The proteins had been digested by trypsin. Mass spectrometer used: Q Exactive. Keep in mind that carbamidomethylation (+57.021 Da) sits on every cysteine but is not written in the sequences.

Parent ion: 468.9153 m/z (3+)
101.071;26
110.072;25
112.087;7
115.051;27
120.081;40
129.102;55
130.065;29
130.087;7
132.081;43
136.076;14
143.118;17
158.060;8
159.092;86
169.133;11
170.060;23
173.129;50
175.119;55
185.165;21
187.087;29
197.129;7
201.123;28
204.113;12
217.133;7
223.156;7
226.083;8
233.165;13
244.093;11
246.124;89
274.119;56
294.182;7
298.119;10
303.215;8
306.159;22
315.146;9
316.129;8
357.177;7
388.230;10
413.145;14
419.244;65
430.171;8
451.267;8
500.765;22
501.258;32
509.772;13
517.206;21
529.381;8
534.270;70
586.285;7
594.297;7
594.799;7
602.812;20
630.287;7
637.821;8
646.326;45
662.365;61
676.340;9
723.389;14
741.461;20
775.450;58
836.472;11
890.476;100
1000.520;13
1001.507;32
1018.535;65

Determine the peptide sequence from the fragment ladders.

Precursor: m/z 468.9153; charge: 3+; neutral mass: 1403.724 Da.

y ions read from the C-terminal end; the starting point is water plus a proton (19.018):
y1 175.119: +156.101 = R
y2 306.159: +131.040 = M
y3 419.244: +113.085 = L/I
y4 534.270: +115.026 = D
y5 662.365: +128.095 = K
y6 775.450: +113.085 = L/I
y7 890.476: +115.026 = D
y8 1018.535: +128.059 = Q
What remains between the final y ion and the whole peptide (MH+)? 386.20 = a gap that this step does not resolve

b-ion series, N-terminus onward, starting at 1.007 (a proton):
b2 201.123: +200.116 = a gap consistent with L/I + S, or T + V
b(n) 630.287: +429.164 = a gap that this step does not resolve

b 201.123 plus y 1018.535 differs from the neutral mass plus two protons by 186.08 = W

Result: <gap 200.116>WQDLKDLMR, incomplete where a mass is shown. L stands for leucine or isoleucine, which have the same mass.

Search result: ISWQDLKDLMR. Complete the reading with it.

IS accounts for the 200.116 gap (calc. 200.116).
Whole peptide: calculated 1403.723 Da, measured 1403.724.

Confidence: secure, 99%
Explained peaks: 101.07 -> immonium Q | 112.09 -> immonium R-NH3 | 159.09 -> immonium W | 173.13 -> a2 | 175.12 -> y1 | 201.12 -> b2 | 244.09 -> internal QD | 246.12 -> internal SW-CO | 274.12 -> internal SW | 306.16 -> y2 | 315.15 -> internal WQ | 357.18 -> internal QDL | 388.23 -> y6^2+ | 419.24 -> y3 | 430.17 -> internal WQD | 500.77 -> y8-H2O^2+ | 501.26 -> y8-NH3^2+ | 509.77 -> y8^2+ | 517.21 -> internal SWQD | 534.27 -> y4 | 594.30 -> y9-NH3^2+ | 594.80 -> y9-NH3^2+ iso1 | 602.81 -> y9^2+ | 630.29 -> b5 | 646.33 -> y10^2+ | 662.37 -> y5 | 775.45 -> y6 | 890.48 -> y7 | 1000.52 -> y8-H2O | 1001.51 -> y8-NH3 | 1018.54 -> y8